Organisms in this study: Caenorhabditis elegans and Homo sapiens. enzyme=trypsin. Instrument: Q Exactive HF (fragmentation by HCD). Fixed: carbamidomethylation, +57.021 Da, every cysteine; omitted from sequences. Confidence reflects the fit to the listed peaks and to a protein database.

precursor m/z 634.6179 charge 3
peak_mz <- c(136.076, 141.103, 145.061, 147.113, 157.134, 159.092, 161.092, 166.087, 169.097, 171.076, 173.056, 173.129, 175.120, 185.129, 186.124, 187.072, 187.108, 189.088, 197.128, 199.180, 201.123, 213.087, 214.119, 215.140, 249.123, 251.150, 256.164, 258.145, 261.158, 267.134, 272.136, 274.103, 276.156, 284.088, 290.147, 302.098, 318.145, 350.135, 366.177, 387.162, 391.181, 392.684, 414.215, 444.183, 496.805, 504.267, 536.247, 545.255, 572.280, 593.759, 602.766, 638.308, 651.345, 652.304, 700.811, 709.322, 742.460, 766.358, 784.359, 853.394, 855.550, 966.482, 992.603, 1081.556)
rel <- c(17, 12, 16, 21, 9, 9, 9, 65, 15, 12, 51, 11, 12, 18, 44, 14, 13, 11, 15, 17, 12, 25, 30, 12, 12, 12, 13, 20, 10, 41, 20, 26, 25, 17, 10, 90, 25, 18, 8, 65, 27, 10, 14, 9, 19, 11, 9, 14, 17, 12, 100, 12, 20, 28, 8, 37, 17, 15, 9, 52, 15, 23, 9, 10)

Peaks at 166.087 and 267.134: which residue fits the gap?
The spacing comes out at 101.047. That corresponds to threonine (T), residue mass 101.048.

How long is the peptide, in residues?
Residue count: 17.

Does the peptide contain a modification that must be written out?
Yes, the peptide carries deamidation on N3.

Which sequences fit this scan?
RDN[Deamidated]GKPDFSADVNMSTF
Posterior probability: 0.98

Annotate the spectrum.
[(602.766, "b11^2"), (387.162, "b3"), (166.087, "y1"), (267.134, "y2"), (709.322, "b13^2"), (652.304, "b12^2"), (274.103, "internal SAD"), (272.136, "b2"), (350.135, "internal DFS"), (572.280, "b5"), (545.255, "b10^2"), (249.123, "y2-H2O"), (593.759, "b11-H2O^2"), (392.684, "b7^2"), (784.359, "b7"), (444.183, "b4"), (536.247, "b10-H2O^2"), (700.811, "b13-NH3^2")]

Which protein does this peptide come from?
RRM domain-containing protein (hrpr-1, Q9NLD1, Caenorhabditis elegans), residues 595 to 611.